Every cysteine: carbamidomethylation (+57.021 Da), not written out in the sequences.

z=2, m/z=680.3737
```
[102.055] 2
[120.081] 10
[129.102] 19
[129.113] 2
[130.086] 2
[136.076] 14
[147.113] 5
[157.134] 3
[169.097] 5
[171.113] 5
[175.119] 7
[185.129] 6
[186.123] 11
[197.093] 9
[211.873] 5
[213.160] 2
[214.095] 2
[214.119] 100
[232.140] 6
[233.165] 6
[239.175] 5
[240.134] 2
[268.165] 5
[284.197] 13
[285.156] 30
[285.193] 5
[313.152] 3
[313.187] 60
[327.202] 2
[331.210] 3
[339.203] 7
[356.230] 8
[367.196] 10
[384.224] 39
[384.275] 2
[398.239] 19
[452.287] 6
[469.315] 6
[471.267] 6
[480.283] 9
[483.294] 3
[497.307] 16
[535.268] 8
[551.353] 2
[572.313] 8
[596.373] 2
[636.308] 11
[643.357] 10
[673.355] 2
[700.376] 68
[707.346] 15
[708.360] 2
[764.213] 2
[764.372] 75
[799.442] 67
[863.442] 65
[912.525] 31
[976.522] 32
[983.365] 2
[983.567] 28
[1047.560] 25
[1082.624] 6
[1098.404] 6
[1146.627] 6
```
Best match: VNVAIVGATGM(+15.99)VGR
Certainty: 0.99
Modified residues: oxidation on M11
Theoretical neutral mass: 1358.7340 Da
Precursor error: -0.9 ppm
Explained intensity: 86%
Backbone bonds with an ion: 11 of 13
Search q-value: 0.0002
From protein: Aspartate-semialdehyde dehydrogenase (asd, Q17ZW9)
Residues: 4-17
Taxon: Clostridioides difficile
Observed mass: 1358.733 Da
Stretches of unproven order: V1-N2, G10-M11
Fragment ions:
```
[102.055] 2 = ?
[120.081] 10 = ?
[129.102] 19 = ?
[129.113] 2 = imm R
[130.086] 2 = ?
[136.076] 14 = ?
[147.113] 5 = ?
[157.134] 3 = internal AI-CO
[169.097] 5 = ?
[171.113] 5 = internal VA
[175.119] 7 = y1
[185.129] 6 = internal AI
[186.123] 11 = a2
[197.093] 9 = b2-NH3
[211.873] 5 = ?
[213.160] 2 = internal IV
[214.095] 2 = ?
[214.119] 100 = b2
[232.140] 6 = y2
[233.165] 6 = ?
[239.175] 5 = ?
[240.134] 2 = ?
[268.165] 5 = ?
[284.197] 13 = internal VAI
[285.156] 30 = internal NVA
[285.193] 5 = a3
[313.152] 3 = ?
[313.187] 60 = b3
[327.202] 2 = ?
[331.210] 3 = y3
[339.203] 7 = ?
[356.230] 8 = a4
[367.196] 10 = b4-NH3
[384.224] 39 = b4
[384.275] 2 = ?
[398.239] 19 = internal NVAI
[452.287] 6 = ?
[469.315] 6 = a5
[471.267] 6 = y5-CH4SO
[480.283] 9 = b5-NH3
[483.294] 3 = ?
[497.307] 16 = b5
[535.268] 8 = y5
[551.353] 2 = ?
[572.313] 8 = y6-CH4SO
[596.373] 2 = b6
[636.308] 11 = y6
[643.357] 10 = ?
[673.355] 2 = ?
[700.376] 68 = y8-CH4SO
[707.346] 15 = y7
[708.360] 2 = ?
[764.213] 2 = ?
[764.372] 75 = y8
[799.442] 67 = y9-CH4SO
[863.442] 65 = y9
[912.525] 31 = y10-CH4SO
[976.522] 32 = y10
[983.365] 2 = ?
[983.567] 28 = y11-CH4SO
[1047.560] 25 = y11
[1082.624] 6 = y12-CH4SO
[1098.404] 6 = ?
[1146.627] 6 = y12
```

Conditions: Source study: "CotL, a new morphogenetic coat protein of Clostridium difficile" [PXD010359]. Sample origin: Clostridioides difficile 630. Spore protein pellets in 8 M urea/100 mM NH4HCO3, sonicated, reduced (TCEP), alkylated (iodoacetamide), digested with Lys-C then trypsin, C18 desalted; nLC-1000 coupled to Q Exactive HF, DDA. The sample: strain: 630; material: spores; extract: total spore proteins, urea 8 M. Digestion was done with trypsin. Note that the data were acquired on Q Exactive HF with HCD fragmentation.